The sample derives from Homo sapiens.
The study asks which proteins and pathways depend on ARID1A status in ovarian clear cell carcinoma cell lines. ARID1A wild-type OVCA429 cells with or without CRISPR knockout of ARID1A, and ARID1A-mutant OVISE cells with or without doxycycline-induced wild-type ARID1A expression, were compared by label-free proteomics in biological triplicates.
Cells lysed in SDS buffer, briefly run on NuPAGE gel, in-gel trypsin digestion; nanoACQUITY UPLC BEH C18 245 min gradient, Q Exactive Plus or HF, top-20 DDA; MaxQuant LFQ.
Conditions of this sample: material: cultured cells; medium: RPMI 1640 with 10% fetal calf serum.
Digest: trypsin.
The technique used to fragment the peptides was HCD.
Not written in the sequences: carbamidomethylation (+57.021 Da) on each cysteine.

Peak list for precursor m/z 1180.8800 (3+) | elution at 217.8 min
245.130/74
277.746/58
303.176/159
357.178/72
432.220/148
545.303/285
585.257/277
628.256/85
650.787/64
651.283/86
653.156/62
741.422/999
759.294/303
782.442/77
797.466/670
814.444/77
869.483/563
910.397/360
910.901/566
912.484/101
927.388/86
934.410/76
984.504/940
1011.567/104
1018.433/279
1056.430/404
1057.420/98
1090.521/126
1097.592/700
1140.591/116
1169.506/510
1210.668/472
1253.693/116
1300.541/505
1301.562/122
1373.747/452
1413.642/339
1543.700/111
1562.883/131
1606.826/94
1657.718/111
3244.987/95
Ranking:
1. MPGQTEDPAELMLENYDTMYLLDQPVLEQR as its M+1 isotope: 0.65
2. MPGQTEDPAELMLEN[+0.9840]YDTMYLLDQPVLEQR: 0.20
Precursor neutral mass: 3539.618 Da (M+1 peak)
Peak identities for the leading candidate:
internal-LM 245.130
y2 303.176
internal-LEN 357.178
y3 432.220
y4 545.303
internal-PGQTED 628.256
y6 741.422
b7 759.294
y7 869.483
b9 927.388
y8 984.504
b10 1056.430
y9 1097.592
b11 1169.506
y10 1210.668
b12 1300.541
y11 1373.747
b13 1413.642